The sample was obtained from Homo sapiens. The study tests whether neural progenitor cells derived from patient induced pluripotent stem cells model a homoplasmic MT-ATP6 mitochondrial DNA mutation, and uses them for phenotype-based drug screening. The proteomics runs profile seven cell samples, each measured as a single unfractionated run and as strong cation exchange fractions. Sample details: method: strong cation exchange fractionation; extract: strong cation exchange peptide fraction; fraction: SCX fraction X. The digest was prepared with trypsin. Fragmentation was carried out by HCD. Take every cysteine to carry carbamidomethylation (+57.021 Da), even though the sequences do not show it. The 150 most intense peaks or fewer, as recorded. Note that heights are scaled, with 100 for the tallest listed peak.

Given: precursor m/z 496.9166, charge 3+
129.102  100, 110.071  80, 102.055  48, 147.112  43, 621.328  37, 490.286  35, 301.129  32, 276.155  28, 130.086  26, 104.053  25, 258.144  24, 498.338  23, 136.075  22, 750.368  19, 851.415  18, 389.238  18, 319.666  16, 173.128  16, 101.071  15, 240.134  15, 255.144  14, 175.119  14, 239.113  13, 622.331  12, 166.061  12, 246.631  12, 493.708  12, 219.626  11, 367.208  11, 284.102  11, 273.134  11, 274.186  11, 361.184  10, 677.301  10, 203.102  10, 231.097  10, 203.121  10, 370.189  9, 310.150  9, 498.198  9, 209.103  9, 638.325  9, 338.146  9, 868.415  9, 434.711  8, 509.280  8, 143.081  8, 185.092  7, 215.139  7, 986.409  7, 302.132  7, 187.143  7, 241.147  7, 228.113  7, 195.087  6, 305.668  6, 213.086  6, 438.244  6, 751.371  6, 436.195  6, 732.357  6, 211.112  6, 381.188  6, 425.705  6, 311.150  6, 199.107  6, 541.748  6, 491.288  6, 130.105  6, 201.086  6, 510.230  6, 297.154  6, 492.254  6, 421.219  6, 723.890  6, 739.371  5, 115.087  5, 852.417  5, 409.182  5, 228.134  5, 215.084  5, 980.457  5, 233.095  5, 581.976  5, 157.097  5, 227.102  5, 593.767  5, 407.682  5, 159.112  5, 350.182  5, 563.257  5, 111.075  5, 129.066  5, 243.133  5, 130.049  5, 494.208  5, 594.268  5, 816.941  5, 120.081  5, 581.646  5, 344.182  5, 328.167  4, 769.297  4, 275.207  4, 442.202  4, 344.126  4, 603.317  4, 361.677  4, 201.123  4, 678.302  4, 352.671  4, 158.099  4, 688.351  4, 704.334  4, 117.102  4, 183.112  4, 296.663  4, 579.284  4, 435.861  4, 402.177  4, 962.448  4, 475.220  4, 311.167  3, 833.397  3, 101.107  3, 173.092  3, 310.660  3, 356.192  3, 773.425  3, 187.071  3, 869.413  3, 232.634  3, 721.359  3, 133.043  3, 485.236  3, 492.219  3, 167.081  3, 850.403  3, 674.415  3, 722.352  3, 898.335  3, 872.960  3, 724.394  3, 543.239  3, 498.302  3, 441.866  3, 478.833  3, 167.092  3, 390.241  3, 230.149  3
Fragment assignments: y1 = 147.112; y2 = 276.155; y3 = 389.238; y4 = 490.286; y5 = 621.328; y5^2 = 311.167; y6 = 750.368; y7 = 851.415; y8 = 980.457; b2 = 230.149; b3 = 367.208; b4 = 438.244; b4^2 = 219.626; b5 = 509.280; b5^2 = 255.144; b6 = 638.325; b6^2 = 319.666; b7 = 739.371; b7^2 = 370.189; b8 = 868.415; b8^2 = 434.711; y1-H2O = 129.102; y1-NH3 = 130.086; y2-H2O = 258.144; y5-H2O = 603.317; y6-H2O = 732.357; y7-H2O = 833.397; y8-H2O = 962.448; b3-NH3 = 350.182; b4-NH3 = 421.219; b4-NH3^2 = 211.112; b5-NH3 = 492.254; b5-NH3^2 = 246.631; b6-H2O^2 = 310.660; b7-H2O = 721.359; b7-H2O^2 = 361.184; b7-NH3^2 = 361.677; b8-H2O = 850.403; b8-H2O^2 = 425.705; b10-H2O^2 = 541.748; a1 = 101.107; int(AA-CO) = 115.087; int(AA) = 143.081; int(AE-CO) = 173.092; int(TL-CO) = 187.143; int(AE) = 201.086; int(ET-CO) = 203.102; int(HA) = 209.103; int(ET-H2O) = 213.086; int(MT-H2O) = 215.084; int(TL) = 215.139; int(ET) = 231.097; int(MT) = 233.095; int(TH) = 239.113; int(LE) = 243.133; int(AET) = 302.132; int(THA) = 310.150; int(TLE) = 344.182; int(THAA) = 381.188; int(HAAE) = 409.182; int(EMTL) = 475.220; imm E = 102.055; imm M = 104.053; imm H = 110.071; imm H 13C = 111.075; y1-H2O 13C = 130.105; y3 13C = 390.241; y4 13C = 491.288; y5 13C = 622.331; y6 13C = 751.371; y7 13C = 852.417; b8 13C = 869.413
Top hit: KTHAAETEMTLEK
Confidence: 0.99
Also possible: nothing close
Molecular formula: C62H105N17O23S | Monoisotopic mass: 1487.7290 Da | Bonds covered: 11 of 12 | Organism: Homo sapiens | Residues the ladder does not order: K1-T2